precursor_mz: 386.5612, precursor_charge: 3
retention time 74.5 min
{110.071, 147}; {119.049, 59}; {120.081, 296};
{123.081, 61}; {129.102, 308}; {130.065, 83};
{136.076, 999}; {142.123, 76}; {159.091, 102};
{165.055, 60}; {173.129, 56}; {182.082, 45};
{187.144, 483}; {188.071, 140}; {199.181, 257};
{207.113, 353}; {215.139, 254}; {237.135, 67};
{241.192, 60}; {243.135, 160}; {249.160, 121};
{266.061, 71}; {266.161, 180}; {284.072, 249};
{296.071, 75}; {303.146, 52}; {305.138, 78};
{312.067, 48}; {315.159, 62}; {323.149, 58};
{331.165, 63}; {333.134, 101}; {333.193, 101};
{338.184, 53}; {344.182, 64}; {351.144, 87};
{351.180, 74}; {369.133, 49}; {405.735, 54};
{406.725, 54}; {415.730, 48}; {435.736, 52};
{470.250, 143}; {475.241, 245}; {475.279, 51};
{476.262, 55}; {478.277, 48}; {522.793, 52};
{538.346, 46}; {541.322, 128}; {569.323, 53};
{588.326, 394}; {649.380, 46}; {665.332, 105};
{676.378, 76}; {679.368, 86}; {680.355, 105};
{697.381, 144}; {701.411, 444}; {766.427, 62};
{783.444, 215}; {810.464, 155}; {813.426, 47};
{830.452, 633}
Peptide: ITLELIHRY, 50%; or ITLEIIHRY, 50%
The I/L forms fit the peaks equally well.
Neutral mass: 1156.662 Da
What each peak is, taking the likeliest candidate:
m/z 110.071: Imm-H
m/z 136.076: Imm-Y
m/z 182.082: y1
m/z 187.144: a2
m/z 215.139: b2
m/z 243.135: LE internal
m/z 338.184: y2
m/z 344.182: TLE internal
m/z 406.725: y6-H2O(2+)
m/z 415.730: y6(2+)
m/z 475.241: y3
m/z 522.793: y8(2+)
m/z 588.326: y4
m/z 701.411: y5
m/z 813.426: y6-NH3
m/z 830.452: y6
Apparently also in the isolation window: AYLIQVHKW/3 at m/z 386.55, with y2 333.193, y3 470.250, y4 569.323, y5 697.381, y6 810.464

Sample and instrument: Origin (species): Homo sapiens. The sample: material: primary tumor tissue (colon); clinical group: colorectal adenocarcinoma; extract: HLA class I peptides (W6/32 immunoprecipitation). Protease treatment was omitted before the peptides were measured. Measurements were performed with Orbitrap Ascend as the instrument.